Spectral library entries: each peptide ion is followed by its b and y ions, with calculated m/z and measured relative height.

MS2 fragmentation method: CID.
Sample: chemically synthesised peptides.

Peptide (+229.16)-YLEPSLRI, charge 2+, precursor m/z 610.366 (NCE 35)
393.234;15 b1
401.287;2 y3
488.319;2 y4
506.318;17 b2
544.819;39 b7^2
585.372;87 y5
635.360;100 b3
714.414;7 y6
819.445;8 b5
827.499;16 y7
932.529;10 b6

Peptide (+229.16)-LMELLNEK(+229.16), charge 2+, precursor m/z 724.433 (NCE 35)
343.254;41 b1
376.276;75 y1
474.295;35 b2
487.790;8 y6^2
505.318;22 y2
553.310;1 y7^2
603.337;100 b3
619.361;72 y3
732.445;50 y4
829.505;60 b5
845.529;87 y5
943.548;27 b6
974.572;51 y6
1072.591;58 b7
1105.612;95 y7

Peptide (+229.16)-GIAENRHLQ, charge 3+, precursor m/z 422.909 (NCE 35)
147.076;20 y1
260.160;15 y2
277.164;1 y4^2
334.185;49 y5^2
397.219;6 y3
398.707;5 y6^2
400.276;8 b2
435.753;13 b6^2
471.313;7 b3
490.767;5 y8^2
504.283;81 b7^2
553.320;7 y4
560.825;100 b8^2
600.355;31 b4
667.363;3 y5
870.500;1 b6

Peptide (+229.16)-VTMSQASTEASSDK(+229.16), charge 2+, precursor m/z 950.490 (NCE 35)
329.239;21 b1
376.276;100 y1
430.286;24 b2
491.303;10 y2
561.327;27 b3
562.785;4 y9^2
578.335;18 y3
648.359;24 b4
665.367;42 y4
735.851;2 y12^2
736.404;60 y5
776.417;47 b5
847.455;60 b6
865.446;24 y6
934.487;20 b7
966.494;24 y7
1035.534;18 b8
1053.526;61 y8
1124.563;49 y9
1164.577;41 b9
1235.614;39 b10
1252.622;16 y10
1322.646;17 b11
1339.654;44 y11
1409.678;4 b12
1470.694;20 y12
1524.705;95 b13
1571.742;53 y13

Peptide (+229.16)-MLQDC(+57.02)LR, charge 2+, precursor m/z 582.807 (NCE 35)
175.119;5 y1
288.203;2 y2
361.211;13 b1
448.234;100 y3
474.295;13 b2
563.261;6 y4
602.353;13 b3
691.319;7 y5
717.380;96 b4
804.403;19 y6
877.411;15 b5
990.495;13 b6

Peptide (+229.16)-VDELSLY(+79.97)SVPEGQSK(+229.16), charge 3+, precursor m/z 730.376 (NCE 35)
329.239;2 b1
376.276;32 y1
437.745;80 y6^2
444.266;5 b2
463.308;14 y2
487.279;9 y7^2
573.308;5 b3
591.366;11 y3
648.388;17 y4
652.310;7 y9^2
686.392;16 b4
708.852;23 y10^2
752.368;1 y11^2
773.424;5 b5
777.430;5 y5
808.910;3 y12^2
873.432;4 y13^2
874.483;100 y6
886.508;6 b6
973.552;3 y7
1060.584;2 y8
1129.538;3 b7
1216.570;3 b8
1303.613;3 y9
1315.638;22 b9

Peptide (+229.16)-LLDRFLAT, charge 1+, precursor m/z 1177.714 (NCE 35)
343.254;3 b1
456.338;6 b2
571.365;33 b3
607.356;77 y5
722.383;5 y6
727.466;18 b4
835.467;3 y7
874.535;6 b5
987.619;17 b6
1058.656;100 b7

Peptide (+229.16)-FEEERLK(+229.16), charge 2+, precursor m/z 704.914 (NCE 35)
376.276;48 y1
377.239;26 b1
387.755;17 y4^2
452.277;21 y5^2
460.737;15 b5^2
489.360;38 y2
506.281;55 b2
516.798;8 y6^2
635.324;84 b3
645.461;68 y3
764.366;59 b4
774.503;100 y4
903.546;38 y5
920.468;28 b5
1032.589;34 y6
1033.552;30 b6

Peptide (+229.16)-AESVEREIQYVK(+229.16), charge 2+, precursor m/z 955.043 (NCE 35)
301.207;2 b1
376.276;46 y1
430.250;13 b2
475.344;18 y2
515.772;2 b7^2
517.282;6 b3
582.851;15 y7^2
616.350;5 b4
636.343;17 b9^2
638.407;22 y3
647.372;2 y8^2
696.906;4 y9^2
717.875;30 b10^2
740.422;100 y10^2
745.393;25 b5
766.466;15 y4
767.409;29 b11^2
804.943;2 y11^2
879.550;16 y5
901.494;44 b6
1008.593;13 y6
1030.537;10 b7
1143.621;14 b8
1164.694;24 y7
1271.679;25 b9
1293.736;7 y8
1392.805;6 y9
1434.743;21 b10
1479.837;11 y10
1533.811;55 b11
1608.879;7 y11

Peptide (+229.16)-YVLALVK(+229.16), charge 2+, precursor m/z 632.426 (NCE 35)
376.276;76 y1
393.234;71 b1
475.344;68 y2
492.302;87 b2
588.428;64 y3
605.386;80 b3
659.465;84 y4
676.423;77 b4
772.549;100 y5
789.507;66 b5
871.618;77 y6
888.576;47 b6

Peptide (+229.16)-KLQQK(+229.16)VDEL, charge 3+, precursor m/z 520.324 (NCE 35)
261.145;6 y2
300.208;6 b3^2
358.265;6 b1
364.237;9 b4^2
376.171;14 y3
471.349;71 b2
475.240;20 y4
480.782;14 y6^2
542.866;66 b5^2
544.811;11 y7^2
592.400;100 b6^2
599.408;9 b3
649.913;71 b7^2
714.435;26 b8^2
832.498;6 y5
960.556;6 y6

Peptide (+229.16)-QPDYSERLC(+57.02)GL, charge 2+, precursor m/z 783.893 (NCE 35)
349.154;2 y3
358.229;52 b1
455.282;2 b2
553.277;13 b7^2
556.756;1 y9^2
570.308;71 b3
605.282;1 y10^2
609.819;3 b8^2
618.339;16 y5
689.835;6 b9^2
718.346;15 b10^2
733.372;9 b4
747.382;4 y6
820.404;5 b5
834.414;6 y7
949.446;12 b6
997.477;93 y8
1105.548;1 b7
1112.504;4 y9
1209.557;100 y10